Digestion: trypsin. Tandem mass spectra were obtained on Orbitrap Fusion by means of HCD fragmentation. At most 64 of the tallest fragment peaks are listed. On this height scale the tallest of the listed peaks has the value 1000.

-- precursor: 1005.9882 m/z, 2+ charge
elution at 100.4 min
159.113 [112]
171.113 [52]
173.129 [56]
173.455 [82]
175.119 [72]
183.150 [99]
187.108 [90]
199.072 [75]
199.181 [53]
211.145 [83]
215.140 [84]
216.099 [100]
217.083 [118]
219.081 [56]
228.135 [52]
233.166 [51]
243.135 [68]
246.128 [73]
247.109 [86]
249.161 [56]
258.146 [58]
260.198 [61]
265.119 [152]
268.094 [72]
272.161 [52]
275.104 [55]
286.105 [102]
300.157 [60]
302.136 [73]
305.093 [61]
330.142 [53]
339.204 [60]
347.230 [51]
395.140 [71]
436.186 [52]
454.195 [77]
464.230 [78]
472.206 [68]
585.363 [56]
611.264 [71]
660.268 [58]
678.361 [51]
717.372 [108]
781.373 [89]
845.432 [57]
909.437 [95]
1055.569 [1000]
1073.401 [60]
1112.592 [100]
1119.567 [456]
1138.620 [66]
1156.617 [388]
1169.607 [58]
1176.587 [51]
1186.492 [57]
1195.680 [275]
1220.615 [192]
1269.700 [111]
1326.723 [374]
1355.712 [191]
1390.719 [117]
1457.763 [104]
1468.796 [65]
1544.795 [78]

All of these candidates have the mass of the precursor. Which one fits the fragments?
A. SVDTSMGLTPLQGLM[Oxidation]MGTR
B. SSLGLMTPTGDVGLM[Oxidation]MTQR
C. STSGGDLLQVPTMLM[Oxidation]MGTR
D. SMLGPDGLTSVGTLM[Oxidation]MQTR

Choose A, SVDTSMGLTPLQGLM[Oxidation]MGTR.

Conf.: fairly high
Not ruled out: SVDTSMGLTPLQGLMM[Oxidation]GTR (very low)
Interpreted peaks (first sequence):
159.113: a2
175.119: y1
187.108: b2
272.161: internal GLT
302.136: b3
339.204: internal PLQ
464.230: y4
472.206: b5-H2O
611.264: y5
660.268: b7-H2O
717.372: y7-CH4SO
781.373: y7
845.432: y8-CH4SO
909.437: y8
1055.569: y10-CH4SO
1119.567: y10
1156.617: y11-CH4SO
1220.615: y11
1269.700: y12-CH4SO
1326.723: y13-CH4SO
1390.719: y13
1457.763: y14-CH4SO
1544.795: y15-CH4SO